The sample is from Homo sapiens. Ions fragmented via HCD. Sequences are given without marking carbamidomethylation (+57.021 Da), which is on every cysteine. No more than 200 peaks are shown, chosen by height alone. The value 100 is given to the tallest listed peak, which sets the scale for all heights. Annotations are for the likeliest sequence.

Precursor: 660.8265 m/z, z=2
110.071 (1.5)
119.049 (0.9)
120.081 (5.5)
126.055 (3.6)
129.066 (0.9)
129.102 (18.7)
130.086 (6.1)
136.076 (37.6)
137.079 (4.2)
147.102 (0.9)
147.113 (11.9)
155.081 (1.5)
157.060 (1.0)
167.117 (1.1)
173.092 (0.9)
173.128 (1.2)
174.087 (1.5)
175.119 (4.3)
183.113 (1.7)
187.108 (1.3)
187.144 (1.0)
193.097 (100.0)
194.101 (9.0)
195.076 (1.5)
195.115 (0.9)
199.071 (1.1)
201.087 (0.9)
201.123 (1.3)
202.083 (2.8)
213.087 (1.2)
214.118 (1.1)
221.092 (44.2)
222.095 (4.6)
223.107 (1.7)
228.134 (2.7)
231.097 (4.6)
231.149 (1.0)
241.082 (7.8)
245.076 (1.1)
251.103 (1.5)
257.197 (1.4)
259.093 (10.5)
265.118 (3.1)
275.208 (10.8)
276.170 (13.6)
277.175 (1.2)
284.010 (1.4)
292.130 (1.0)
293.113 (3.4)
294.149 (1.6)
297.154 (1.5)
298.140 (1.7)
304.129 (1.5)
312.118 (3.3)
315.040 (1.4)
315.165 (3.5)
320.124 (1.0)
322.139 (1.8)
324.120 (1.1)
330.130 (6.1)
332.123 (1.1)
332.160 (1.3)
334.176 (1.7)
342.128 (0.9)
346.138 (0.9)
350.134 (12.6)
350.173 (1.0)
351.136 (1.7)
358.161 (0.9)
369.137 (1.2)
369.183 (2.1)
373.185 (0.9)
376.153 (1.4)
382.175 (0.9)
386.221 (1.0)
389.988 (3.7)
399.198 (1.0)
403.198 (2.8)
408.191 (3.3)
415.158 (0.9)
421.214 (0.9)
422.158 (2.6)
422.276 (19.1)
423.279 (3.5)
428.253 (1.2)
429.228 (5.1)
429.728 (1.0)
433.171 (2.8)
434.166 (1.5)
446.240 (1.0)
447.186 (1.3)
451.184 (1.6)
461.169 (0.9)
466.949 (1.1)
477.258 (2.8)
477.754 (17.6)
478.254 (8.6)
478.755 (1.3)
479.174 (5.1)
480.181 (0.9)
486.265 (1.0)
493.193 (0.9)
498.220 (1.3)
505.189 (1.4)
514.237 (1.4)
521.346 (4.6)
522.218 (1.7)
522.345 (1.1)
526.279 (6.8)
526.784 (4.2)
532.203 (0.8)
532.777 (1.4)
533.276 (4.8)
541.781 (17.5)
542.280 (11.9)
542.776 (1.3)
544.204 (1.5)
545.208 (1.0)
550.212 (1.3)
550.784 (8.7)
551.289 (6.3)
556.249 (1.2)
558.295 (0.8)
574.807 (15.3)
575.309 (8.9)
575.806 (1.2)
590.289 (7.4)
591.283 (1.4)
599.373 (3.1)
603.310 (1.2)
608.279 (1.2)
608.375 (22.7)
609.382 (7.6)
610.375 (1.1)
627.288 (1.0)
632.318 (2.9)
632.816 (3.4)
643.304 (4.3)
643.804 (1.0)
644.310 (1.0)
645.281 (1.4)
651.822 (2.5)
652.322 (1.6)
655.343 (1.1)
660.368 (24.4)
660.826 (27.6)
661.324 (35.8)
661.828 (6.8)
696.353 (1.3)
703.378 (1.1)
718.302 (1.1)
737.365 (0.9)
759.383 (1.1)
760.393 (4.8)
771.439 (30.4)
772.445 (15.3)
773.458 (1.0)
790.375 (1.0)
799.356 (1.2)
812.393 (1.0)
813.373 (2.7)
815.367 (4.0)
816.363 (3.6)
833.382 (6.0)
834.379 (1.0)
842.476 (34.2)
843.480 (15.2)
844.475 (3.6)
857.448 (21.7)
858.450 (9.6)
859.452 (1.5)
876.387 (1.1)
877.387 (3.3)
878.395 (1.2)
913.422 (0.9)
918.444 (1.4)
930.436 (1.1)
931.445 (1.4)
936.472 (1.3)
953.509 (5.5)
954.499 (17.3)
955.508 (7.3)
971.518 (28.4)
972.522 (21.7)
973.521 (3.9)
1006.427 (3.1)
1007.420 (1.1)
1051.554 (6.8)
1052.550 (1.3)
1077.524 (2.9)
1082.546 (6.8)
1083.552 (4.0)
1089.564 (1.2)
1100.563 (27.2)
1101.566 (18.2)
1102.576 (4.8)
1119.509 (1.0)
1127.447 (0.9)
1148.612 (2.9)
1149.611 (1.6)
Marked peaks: y_1 147.113; y_2 275.208; y_3 422.276; y_4 521.346; y_5 608.375; y_6 771.439; y_6²⁺ 386.221; y_7 842.476; y_8 971.518; y_8²⁺ 486.265; y_9 1100.563; y_9²⁺ 550.784; y_10²⁺ 632.318; b_2 221.092; b_3 350.134; b_4 479.174; b_5 550.212; y_1-H2O 129.102; y_1-NH3 130.086; y_2-H2O 257.197; y_8-H2O 953.509; y_8-NH3 954.499; y_8-H2O²⁺ 477.258; y_8-NH3²⁺ 477.754; y_9-H2O 1082.546; y_9-H2O²⁺ 541.781; b_3-H2O 332.123; b_4-H2O 461.169; b_5-H2O 532.203; a_2 193.097; a_3 322.139; a_4 451.184; a_5 522.218; p-H2O²⁺ 651.822; p²⁺ 660.826; int. EA-CO 173.092; int. SV 187.108; int. EA 201.087; int. YS-CO 223.107; int. EE-CO 231.097; int. EE-H2O 241.082; int. YS 251.103; int. EE 259.093; int. YE-CO 265.118; int. FK 276.170; int. YE 293.113; int. EEA-H2O 312.118; int. EEA 330.130; int. YSV-H2O 332.160; int. SVF 334.176; int. YSV 350.173; int. YEE 422.158; int. YEEA 493.193; F immonium 120.081; Y immonium 136.076; Y immonium+i 137.079; a_2+i 194.101; b_2+i 222.095; int. FK+i 277.175; b_3+i 351.136; y_3+i 423.279; y_8-NH3²⁺+i 478.254; y_8-NH3²⁺+2i 478.755; b_4+i 480.181; y_4+i 522.345; y_9-H2O²⁺+i 542.280; y_9²⁺+i 551.289; y_5+i 609.382; y_10²⁺+i 632.816; p-H2O²⁺+i 652.322; p²⁺+i 661.324; p²⁺+2i 661.828; y_6+i 772.445; y_7+i 843.480; y_8-NH3+i 955.508; y_8+i 972.522; y_8+2i 973.521; y_9-H2O+i 1083.552; y_9+i 1101.566; y_9+2i 1102.576
Assignment: GYEEAYSVFKK (prob. 99%)
Calculated mass: 1319.6398 Da | Error: -1.0 ppm | Protein match: Platelet-activating factor acetylhydrolase IB subunit beta (PAFAH1B1, P43034) | Residues: 23-33 | Organism: Homo sapiens